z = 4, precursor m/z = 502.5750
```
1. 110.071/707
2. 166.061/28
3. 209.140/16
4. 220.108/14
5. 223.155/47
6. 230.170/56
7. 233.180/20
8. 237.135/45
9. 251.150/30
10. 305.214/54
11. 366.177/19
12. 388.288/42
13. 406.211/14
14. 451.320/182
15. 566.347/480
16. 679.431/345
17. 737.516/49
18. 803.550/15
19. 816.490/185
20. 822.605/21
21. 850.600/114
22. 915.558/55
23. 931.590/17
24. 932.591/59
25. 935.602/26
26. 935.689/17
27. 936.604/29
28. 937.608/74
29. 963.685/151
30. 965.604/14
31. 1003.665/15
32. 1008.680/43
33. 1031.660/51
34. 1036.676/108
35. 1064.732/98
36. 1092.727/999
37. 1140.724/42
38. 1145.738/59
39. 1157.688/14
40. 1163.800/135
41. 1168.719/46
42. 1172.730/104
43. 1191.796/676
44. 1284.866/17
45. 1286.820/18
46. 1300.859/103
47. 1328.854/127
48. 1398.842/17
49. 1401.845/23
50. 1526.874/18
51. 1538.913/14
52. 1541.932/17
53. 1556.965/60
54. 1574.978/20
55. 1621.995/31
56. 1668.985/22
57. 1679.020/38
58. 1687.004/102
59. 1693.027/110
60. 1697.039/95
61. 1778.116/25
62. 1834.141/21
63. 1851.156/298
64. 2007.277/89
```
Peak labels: 451.320 -> y1 +K(+304.21), 566.347 -> y2 +D, 679.431 -> y3 +I, 816.490 -> y4 +H, 915.558 -> y5 +V, 1157.688 -> y7 +LE, 737.516 -> b1 +(+304.21)-K(+304.21), 850.600 -> b2 +I, 963.685 -> b3 +L, 1092.727 -> b4 +E, 1191.796 -> b5 +V, 1328.854 -> b6 +H, 1556.965 -> b8 +ID, 822.605 -> a2, 935.689 -> a3, 1064.732 -> a4, 1163.800 -> a5, 1300.859 -> a6, 2007.277 -> parent, 209.140 -> int VH-CO, 223.155 -> int HI-CO, 237.135 -> int VH, 251.150 -> int HI, 366.177 -> int EVH, 110.071 -> imm H, 305.214 -> whole tag
Match: (+304.21)-K(+304.21)ILEVHIDK(+304.21)
Posterior probability: 99%
PTMs: a TMTpro tag on the N-terminus, a TMTpro tag on K1 and a TMTpro tag on K9; Calculated mass: 2006.2710 Da; Mass error: -0.0 ppm; Intensity explained: 73%; Backbone bonds with an ion: 8 of 8; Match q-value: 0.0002; Protein: DnaJ homolog subfamily A member 1 (Dnaja1, P63036); Location: 206-214; Taxon: Rattus norvegicus; Order not fixed by the main ion series: none

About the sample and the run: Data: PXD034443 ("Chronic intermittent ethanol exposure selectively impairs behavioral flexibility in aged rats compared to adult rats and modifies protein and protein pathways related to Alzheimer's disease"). In terms of species, the sample is from Rattus norvegicus. Sample conditions: material: hippocampus; time: young adult (8 weeks old at start); tmt mix: ethanol gavage and water gavage rats; fraction: 14. Cleavage enzyme: trypsin. Instrument for these spectra: Q Exactive HF.